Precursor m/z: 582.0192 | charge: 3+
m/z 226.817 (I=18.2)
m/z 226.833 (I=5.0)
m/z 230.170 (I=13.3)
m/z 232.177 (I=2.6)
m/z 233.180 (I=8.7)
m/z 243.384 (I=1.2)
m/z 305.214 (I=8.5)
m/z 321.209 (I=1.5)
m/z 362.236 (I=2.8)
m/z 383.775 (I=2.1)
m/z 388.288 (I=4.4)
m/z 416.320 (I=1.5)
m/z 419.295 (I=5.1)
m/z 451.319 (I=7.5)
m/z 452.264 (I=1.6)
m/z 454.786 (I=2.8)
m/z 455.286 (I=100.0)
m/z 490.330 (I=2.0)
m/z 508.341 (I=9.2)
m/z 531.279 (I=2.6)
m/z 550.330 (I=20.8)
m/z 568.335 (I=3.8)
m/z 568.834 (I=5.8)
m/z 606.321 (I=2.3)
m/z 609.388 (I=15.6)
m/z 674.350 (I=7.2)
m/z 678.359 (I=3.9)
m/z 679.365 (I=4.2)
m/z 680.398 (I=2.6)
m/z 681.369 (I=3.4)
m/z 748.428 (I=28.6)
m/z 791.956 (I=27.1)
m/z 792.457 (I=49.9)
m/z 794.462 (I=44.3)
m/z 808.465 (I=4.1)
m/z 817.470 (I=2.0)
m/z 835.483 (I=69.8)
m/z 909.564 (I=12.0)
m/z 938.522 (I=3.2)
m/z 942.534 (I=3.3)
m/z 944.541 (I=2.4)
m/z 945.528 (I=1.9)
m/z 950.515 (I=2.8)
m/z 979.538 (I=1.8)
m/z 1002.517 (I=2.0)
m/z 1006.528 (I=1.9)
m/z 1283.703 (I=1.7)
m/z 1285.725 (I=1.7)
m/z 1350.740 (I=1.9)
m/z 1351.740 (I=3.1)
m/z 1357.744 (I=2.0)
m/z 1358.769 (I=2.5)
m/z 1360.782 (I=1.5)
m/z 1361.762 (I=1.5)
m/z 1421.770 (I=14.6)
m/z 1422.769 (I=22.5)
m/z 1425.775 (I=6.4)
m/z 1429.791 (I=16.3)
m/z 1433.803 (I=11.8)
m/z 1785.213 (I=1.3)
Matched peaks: 451.32 -> y1 +K[+304.2071] | 508.34 -> y2 +G | 609.39 -> y3 +T | 835.48 -> y5 +PE | 950.52 -> y6 +D | 362.24 -> b1 +[+304.2071]-G | 909.56 -> b3 +K[+304.2071]D | 455.29 -> b3²⁺ | 568.34 -> b5²⁺ +PE | 490.33 -> y2-H2O | 817.47 -> y5-H2O | 305.21 -> tag ion
Plausible peptides:
1. [+304.2071]-GK[+304.2071]DPETGK[+304.2071] | 99%
Modified residues: a TMTpro tag on the N-terminus, a TMTpro tag on K2 and a TMTpro tag on K8 | Theoretical neutral mass: 1743.0348 Da | Mass error: +0.5 ppm | Intensity explained: 38% | Backbone bonds with an ion: 6 of 7 | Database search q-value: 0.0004 | Species: Bdellovibrio bacteriovorus | Neutral mass: 1743.036 Da

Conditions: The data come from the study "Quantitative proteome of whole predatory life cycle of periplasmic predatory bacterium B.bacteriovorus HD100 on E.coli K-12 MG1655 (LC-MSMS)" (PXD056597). Sample organism: Bdellovibrio bacteriovorus HD100. Conditions of this sample: strain: HD100 and K-12 MG1655; material: cell pellet; genotype: wild type; medium: Ca/HEPES buffer. Proteins were digested with trypsin. Recorded on Orbitrap Fusion Lumos.